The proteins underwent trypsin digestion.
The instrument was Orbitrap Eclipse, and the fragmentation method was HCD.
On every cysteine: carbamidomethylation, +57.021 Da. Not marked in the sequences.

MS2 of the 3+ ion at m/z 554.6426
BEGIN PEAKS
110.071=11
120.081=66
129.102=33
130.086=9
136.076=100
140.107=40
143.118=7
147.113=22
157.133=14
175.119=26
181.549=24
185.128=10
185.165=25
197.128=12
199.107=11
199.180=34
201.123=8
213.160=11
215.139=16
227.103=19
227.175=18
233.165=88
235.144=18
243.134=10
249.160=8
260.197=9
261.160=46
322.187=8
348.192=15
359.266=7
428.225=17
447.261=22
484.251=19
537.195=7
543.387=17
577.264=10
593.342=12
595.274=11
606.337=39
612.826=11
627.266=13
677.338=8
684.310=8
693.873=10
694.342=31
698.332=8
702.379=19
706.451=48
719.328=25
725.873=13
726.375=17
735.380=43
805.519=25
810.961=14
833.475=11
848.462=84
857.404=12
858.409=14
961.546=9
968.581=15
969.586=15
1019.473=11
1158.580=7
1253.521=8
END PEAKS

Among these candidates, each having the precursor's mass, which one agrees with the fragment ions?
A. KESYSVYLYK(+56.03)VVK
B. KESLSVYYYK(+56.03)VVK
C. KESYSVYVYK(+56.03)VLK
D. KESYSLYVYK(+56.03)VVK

C, that is, KESYSVYVYK(+56.03)VLK. b and y ions that find a matching peak: 6 for A, 1 for B, 10 for C and 2 for D.

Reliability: probable
Peak annotations:
mz,ion
136.08,Y immonium
706.45,y5+
129.10,y1-H2O+
694.34,b6+
805.52,y6+
447.26,internal-VYK(+56.03)
147.11,y1+
543.39,y4+
969.59,y7+ M+1
968.58,y7+
857.40,b7+
595.27,b5+
577.26,b5-H2O+
130.09,y1-NH3+
260.20,y2+
359.27,y3+